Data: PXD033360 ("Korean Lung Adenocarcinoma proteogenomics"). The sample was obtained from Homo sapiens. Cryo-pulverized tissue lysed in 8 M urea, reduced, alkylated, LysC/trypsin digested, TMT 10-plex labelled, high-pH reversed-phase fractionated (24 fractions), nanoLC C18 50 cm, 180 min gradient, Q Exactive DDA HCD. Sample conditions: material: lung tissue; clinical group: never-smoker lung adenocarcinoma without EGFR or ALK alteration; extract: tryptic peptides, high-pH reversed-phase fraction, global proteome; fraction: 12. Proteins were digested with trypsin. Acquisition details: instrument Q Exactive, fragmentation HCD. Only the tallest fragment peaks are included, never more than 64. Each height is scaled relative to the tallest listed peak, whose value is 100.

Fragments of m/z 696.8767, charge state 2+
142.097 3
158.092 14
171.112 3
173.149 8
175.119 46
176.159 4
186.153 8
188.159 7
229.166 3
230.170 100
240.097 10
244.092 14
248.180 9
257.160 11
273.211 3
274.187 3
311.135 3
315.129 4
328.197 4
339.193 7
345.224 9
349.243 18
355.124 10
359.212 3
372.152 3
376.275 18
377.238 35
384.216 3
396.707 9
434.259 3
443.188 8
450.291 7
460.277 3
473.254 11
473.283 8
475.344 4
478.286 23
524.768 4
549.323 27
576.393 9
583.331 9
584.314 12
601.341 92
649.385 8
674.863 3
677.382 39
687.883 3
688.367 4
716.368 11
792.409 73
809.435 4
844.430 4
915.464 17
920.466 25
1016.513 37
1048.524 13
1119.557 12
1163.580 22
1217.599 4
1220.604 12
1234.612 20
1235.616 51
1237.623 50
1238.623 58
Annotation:
  158.092 y1-NH3
  171.112 int AV
  175.119 y1
  230.170 tag ion
  244.092 int QD
  257.160 y2-NH3
  274.187 y2
  315.129 int AQD
  328.197 y3-NH3
  345.224 y3
  349.243 a1
  372.152 int QDQ
  377.238 b1
  443.188 int AQDQ
  450.291 a2
  460.277 b2-H2O
  473.283 y4
  478.286 b2
  549.323 b3
  584.314 y5-NH3
  601.341 y5
  649.385 a4
  677.382 b4
  688.367 precursor-NH3²⁺
  716.368 y6
  792.409 b5
  844.430 y7
  915.464 y8
  920.466 b6
  1016.513 y9
  1048.524 b7
  1119.557 b8
Candidate sequences: {"[TMT6plex]-FTAQDQQAVR": 0.99}
Modified residues: a TMT 6/10/11-plex tag on the N-terminus
Formula: C57[13C]4H98N17[15N]O19
Theoretical neutral mass: 1391.7360 Da
Share of listed intensity explained: 65%
Bond coverage: 9 of 9
Source protein: GTPase IMAP family member 1 (GIMAP1, Q8WWP7)
Residues: 124-133
Protein's organism: Homo sapiens